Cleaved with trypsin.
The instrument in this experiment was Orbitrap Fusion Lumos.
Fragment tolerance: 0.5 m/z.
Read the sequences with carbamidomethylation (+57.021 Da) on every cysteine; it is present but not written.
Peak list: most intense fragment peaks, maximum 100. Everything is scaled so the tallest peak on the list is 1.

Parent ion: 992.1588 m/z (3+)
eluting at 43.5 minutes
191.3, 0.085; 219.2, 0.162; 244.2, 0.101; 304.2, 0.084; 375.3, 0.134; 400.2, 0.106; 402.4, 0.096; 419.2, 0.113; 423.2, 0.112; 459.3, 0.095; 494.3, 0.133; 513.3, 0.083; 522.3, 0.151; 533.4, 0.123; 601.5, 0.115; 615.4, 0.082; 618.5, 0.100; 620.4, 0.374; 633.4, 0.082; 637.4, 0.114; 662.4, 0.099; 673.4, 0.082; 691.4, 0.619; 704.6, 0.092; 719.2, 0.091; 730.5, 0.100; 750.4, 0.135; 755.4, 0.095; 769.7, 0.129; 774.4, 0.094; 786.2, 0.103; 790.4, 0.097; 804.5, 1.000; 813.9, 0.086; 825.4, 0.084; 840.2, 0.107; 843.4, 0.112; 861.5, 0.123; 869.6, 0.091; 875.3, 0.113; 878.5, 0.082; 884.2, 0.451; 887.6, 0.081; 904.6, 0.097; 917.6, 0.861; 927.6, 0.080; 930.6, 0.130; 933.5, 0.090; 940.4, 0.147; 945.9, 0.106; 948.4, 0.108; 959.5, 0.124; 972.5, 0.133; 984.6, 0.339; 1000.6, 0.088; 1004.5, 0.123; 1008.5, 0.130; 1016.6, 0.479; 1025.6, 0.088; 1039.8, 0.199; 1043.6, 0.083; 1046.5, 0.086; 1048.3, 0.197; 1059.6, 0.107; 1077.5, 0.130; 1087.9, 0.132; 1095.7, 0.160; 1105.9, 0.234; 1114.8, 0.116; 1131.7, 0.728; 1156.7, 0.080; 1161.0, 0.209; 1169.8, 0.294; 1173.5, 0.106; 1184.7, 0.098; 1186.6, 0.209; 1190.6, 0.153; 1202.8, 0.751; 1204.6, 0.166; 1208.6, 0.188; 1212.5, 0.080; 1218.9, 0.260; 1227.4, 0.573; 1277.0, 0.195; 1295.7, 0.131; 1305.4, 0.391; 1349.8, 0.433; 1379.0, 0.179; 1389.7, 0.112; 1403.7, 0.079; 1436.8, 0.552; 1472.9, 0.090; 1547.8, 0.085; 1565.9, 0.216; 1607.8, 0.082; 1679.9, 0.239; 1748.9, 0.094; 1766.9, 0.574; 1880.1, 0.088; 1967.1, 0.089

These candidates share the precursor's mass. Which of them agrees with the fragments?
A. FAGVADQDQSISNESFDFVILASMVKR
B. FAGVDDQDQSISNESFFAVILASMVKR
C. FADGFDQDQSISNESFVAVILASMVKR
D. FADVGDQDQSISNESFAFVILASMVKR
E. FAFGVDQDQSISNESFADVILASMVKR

E, namely FAFGVDQDQSISNESFADVILASMVKR.

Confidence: firm
Fragment assignments: 219.2 b2, 402.4 y3, 423.2 b4, 494.3 a5, 522.3 b5, 533.4 y4, 620.4 y5, 637.4 b6, 673.4 y6-H2O, 691.4 y6, 719.2 y13++, 804.5 y7, 884.2 y16++, 917.6 y8, 1008.5 b9, 1016.6 y9, 1048.3 y19++, 1105.9 y20++, 1131.7 y10, 1169.8 y21++, 1190.6 b11-H2O, 1202.8 y11, 1208.6 b11, 1212.5 b23-H2O++, 1227.4 y22++, 1277.0 y23++, 1295.7 b12, 1305.4 y24++, 1349.8 y12, 1379.0 y25++, 1436.8 y13, 1547.8 y14-H2O, 1565.9 y14, 1679.9 y15, 1748.9 y16-H2O, 1766.9 y16, 1880.1 y17, 1967.1 y18